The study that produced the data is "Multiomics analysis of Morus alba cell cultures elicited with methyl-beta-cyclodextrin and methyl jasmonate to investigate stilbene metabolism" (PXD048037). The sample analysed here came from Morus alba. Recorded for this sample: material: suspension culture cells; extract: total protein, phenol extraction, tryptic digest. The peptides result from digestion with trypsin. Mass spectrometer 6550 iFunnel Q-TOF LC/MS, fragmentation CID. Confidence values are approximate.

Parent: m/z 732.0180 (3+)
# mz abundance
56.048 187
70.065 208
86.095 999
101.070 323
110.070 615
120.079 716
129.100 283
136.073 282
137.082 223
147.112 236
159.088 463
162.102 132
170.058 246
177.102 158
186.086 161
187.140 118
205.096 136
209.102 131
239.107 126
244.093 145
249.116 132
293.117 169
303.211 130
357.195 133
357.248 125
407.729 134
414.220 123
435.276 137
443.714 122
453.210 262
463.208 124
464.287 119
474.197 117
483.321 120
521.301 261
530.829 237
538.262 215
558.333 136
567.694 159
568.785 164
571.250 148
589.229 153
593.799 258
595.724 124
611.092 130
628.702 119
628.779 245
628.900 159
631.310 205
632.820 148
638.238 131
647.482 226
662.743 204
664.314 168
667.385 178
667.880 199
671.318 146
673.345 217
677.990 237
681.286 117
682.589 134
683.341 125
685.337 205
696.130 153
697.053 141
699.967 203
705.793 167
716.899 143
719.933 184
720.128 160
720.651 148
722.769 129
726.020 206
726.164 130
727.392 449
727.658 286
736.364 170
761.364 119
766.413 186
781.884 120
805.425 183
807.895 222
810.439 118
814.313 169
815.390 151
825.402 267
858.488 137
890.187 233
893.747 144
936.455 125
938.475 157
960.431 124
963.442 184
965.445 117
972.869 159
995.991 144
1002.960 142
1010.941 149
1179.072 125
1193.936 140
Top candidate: GFFEVTHDVSHLTCADFLR
Match confidence: doubtful
Observed mass: 2193.032 Da
Marked peaks: {"435.276": "y3", "825.402": "y7", "938.475": "y8", "538.262": "y9++", "631.310": "y11++", "807.895": "y14++", "205.096": "b2", "628.779": "b11++", "685.337": "b12++", "177.102": "a2", "726.020": "precursor-H2O+++", "453.210": "int VTHD", "86.095": "immonium L/I", "110.070": "immonium H", "120.079": "immonium F"}